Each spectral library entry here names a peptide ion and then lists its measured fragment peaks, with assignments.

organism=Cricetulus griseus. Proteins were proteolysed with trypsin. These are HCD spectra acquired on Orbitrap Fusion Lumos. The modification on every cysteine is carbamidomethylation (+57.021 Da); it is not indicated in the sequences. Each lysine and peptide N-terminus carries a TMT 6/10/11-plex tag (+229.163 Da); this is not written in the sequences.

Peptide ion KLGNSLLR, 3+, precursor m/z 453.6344
156.113	5	?
158.092	15	y1-NH3
173.150	5	?
175.119	77	y1
175.156	4	?
178.256	6	?
178.263	23	?
186.153	4	?
188.160	6	?
230.170	84	tag ion
247.197	6	?
248.181	27	?
271.177	13	y2-NH3
280.220	29	?
288.203	5	y2
294.218	12	b1 2+
301.208	8	?
315.259	3	?
327.167	4	?
336.763	9	?
350.760	5	b2 2+
354.178	3	?
365.274	4	?
376.276	20	?
379.271	14	b3 2+
387.785	5	?
401.287	4	y3
414.291	4	?
415.293	5	?
422.294	14	?
429.302	3	?
430.304	4	?
432.312	3	?
433.309	6	?
435.789	4	?
436.292	59	b4 2+
443.790	4	?
445.293	4	?
447.962	3	prec-NH3 3+
457.813	3	?
465.309	5	?
465.810	80	?
470.803	17	b5-H2O 2+
473.328	7	?
479.308	7	?
479.808	100	b5 2+
488.320	7	y4
489.361	4	?
491.366	4	?
513.347	4	?
513.840	4	?
522.353	41	?
527.344	4	b6-H2O 2+
528.379	3	?
529.382	4	?
535.855	3	?
536.350	26	b6 2+
546.393	5	?
565.366	13	?
574.304	9	?
585.336	4	y5-NH3
587.429	4	b1
592.376	5	?
592.893	3	b7 2+
593.877	5	?
600.885	36	?
601.386	51	?
602.889	81	?
604.450	6	?
605.453	6	?
630.897	3	?
659.383	24	y6
675.487	5	?
676.490	7	?
746.522	8	?
747.525	23	?
748.526	24	?
749.529	24	?
751.534	25	?
755.441	3	y7-NH3
772.468	27	y7
776.497	3	?
804.491	3	?
873.578	3	?
889.578	5	?
913.571	3	?
914.569	4	?
917.575	4	?
958.607	6	b5
972.602	3	?
975.607	3	?
1025.609	4	?
1027.617	4	?
1031.631	5	?
1032.629	6	?
1042.636	16	?
1044.639	27	?
1046.637	18	?
1048.656	26	?
1050.651	38	?
ID confidence: 99%

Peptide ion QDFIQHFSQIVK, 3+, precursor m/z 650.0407
120.081	14	imm. F
136.076	4	?
159.092	6	?
173.150	3	?
175.119	3	?
175.156	2	?
178.259	7	?
178.266	2	?
186.153	2	?
188.160	2	?
197.129	2	?
216.098	6	internal SQ
220.119	2	?
221.103	4	?
230.170	43	tag ion
235.108	2	internal FS
242.150	2	internal IQ
247.129	2	?
248.181	16	?
249.098	4	?
257.140	7	internal HF-CO
266.125	2	internal QH
285.135	7	internal HF
296.669	3	?
310.666	2	?
313.244	2	?
315.260	2	?
324.146	2	?
329.182	2	internal SQI
329.239	3	?
330.234	2	a1
331.219	2	?
343.255	3	?
345.157	2	internal FSQ-H2O
358.230	6	b1
363.167	2	internal FSQ
367.209	2	?
375.274	2	?
376.277	44	y1
386.261	2	?
424.294	2	?
430.286	2	?
444.265	2	?
458.282	2	?
472.253	2	?
473.256	39	b2
474.340	2	?
475.344	43	y2
476.251	2	internal FSQI
477.256	3	?
477.772	4	?
485.770	5	?
489.361	3	?
491.255	2	b6-NH3 2+
499.767	18	b6 2+
501.789	5	?
523.345	2	?
536.308	2	?
544.327	2	y7 2+
559.303	4	?
560.361	2	?
573.301	5	b7 2+
580.366	3	?
580.868	5	?
588.429	23	y3
592.330	6	a3
593.384	3	?
593.886	4	?
607.812	5	b8-H2O 2+
608.837	3	?
616.322	2	?
616.818	6	b8 2+
617.845	3	?
619.322	3	?
620.325	61	b3
625.330	3	?
671.841	4	b9-H2O 2+
680.847	3	b9 2+
698.475	2	y4-H2O
699.460	7	y4-NH3
701.367	4	?
705.414	10	a4
708.436	2	?
716.487	10	y4
731.394	4	?
733.409	57	b4
750.435	9	?
785.509	2	y5-H2O
786.494	2	y5-NH3
802.516	2	?
803.519	41	y5
833.472	15	a5
855.501	2	?
860.465	4	?
861.467	100	b5
932.578	2	y6-H2O
950.588	18	y6
970.531	3	a6
998.526	4	b6
1087.646	4	y7
ID confidence: 99%